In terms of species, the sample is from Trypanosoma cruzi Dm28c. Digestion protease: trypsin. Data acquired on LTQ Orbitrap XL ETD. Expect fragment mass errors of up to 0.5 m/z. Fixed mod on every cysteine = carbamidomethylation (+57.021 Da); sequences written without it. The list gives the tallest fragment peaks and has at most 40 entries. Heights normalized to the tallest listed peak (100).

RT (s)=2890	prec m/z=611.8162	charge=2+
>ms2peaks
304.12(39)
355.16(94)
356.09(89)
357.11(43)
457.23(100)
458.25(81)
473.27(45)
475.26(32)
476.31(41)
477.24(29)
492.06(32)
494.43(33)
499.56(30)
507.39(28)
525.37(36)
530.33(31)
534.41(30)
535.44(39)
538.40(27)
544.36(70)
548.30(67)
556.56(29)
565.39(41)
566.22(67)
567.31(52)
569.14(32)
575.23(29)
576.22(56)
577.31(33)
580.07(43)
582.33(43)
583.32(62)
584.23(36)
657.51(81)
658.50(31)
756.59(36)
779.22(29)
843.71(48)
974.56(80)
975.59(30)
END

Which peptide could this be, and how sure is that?
1. TM[+15.9949]MSVLANALR, very likely, 95%

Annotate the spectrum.
y4 = 473.27 | y5 = 544.36 | y6 = 657.51 | y7 = 756.59 | y8 = 843.71 | y9 = 974.56 | b5 = 566.22 | b5-H2O = 548.30 | y6 iso1 = 658.50 | y9 iso1 = 975.59